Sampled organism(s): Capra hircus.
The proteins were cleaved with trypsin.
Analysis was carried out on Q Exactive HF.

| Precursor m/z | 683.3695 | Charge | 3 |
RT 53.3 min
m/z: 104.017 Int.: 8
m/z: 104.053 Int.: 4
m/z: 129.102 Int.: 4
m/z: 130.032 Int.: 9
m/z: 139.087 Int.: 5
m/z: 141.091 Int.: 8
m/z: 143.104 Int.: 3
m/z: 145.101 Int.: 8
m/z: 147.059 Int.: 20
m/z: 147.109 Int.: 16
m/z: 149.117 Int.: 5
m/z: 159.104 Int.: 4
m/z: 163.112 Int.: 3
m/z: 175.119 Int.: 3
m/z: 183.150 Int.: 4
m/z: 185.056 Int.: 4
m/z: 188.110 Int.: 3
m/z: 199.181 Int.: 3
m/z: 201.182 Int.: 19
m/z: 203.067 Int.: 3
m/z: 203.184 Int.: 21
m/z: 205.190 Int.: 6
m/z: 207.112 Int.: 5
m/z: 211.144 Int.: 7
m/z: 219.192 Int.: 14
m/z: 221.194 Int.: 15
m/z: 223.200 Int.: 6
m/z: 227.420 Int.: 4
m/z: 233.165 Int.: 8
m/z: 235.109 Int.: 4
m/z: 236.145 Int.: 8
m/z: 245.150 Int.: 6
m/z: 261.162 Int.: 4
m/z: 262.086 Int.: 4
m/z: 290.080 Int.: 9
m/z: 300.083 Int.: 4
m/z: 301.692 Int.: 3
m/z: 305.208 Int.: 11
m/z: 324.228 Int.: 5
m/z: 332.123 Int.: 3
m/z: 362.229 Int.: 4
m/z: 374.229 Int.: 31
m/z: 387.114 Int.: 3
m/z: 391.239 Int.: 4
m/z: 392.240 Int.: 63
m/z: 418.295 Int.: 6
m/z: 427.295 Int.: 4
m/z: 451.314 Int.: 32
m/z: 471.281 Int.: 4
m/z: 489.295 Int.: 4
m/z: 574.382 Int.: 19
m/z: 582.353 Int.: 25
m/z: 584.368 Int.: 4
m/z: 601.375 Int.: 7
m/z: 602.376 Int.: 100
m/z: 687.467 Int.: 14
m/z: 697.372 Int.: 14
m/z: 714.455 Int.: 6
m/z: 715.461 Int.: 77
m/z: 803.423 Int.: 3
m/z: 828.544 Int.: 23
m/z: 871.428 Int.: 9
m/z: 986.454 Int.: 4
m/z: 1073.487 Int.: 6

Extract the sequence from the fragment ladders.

A precursor at m/z 683.3695 with charge 3+ means a neutral mass of 2047.087 Da.

y series, read from the C-terminus, starting from water plus a proton (19.018):
y1 451.314: +432.296 = K(+304.21)
y2 582.353: +131.039 = M
y3 697.372: +115.019 = D
y? 871.428: +174.056 = a gap consistent with S + S
y? 986.454: +115.026 = D
y? 1073.487: +87.033 = S
Whole peptide (MH+) minus the last y ion: 974.61 = a gap (residues unknown)

From the N-terminus, the b series, with one proton (1.007) as its origin:
b1 392.240: +391.233 = S with the terminal +304.21
b2 489.295: +97.055 = P
b3 602.376: +113.081 = L/I
b4 715.461: +113.085 = L/I
b5 828.544: +113.083 = L/I

The complement of y 1073.487 lies 147.07 from b 828.544: F

These singly charged ions give only part of the sequence: [iTRAQ8plex]-SPLLLFSD[gap 174.056]DMK[iTRAQ8plex]. Each L may be isoleucine.

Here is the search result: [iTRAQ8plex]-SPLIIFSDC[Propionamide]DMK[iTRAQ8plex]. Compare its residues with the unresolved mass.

Gap 174.056 -> C[Propionamide] (174.046)
Its calculated mass is 2047.094 Da, and the precursor gives 2047.087.

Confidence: 0.90
Fragment assignments: imm M = 104.053, PL-CO internal = 183.150, SD-H2O internal = 185.056, SD internal = 203.067, PL internal = 211.144, DC[Propionamide]-CO internal = 262.086, DC[Propionamide] internal = 290.080, intact tag = 305.208, PLI internal = 324.228, b(1) = 392.240, y(1) = 451.314, b(2)-H2O = 471.281, b(2) = 489.295, a(3) = 574.382, y(2) = 582.353, b(3)-H2O = 584.368, b(3) = 602.376, a(4) = 687.467, y(3) = 697.372, b(4) = 715.461, b(5) = 828.544, y(4) = 871.428, y(5) = 986.454, y(6) = 1073.487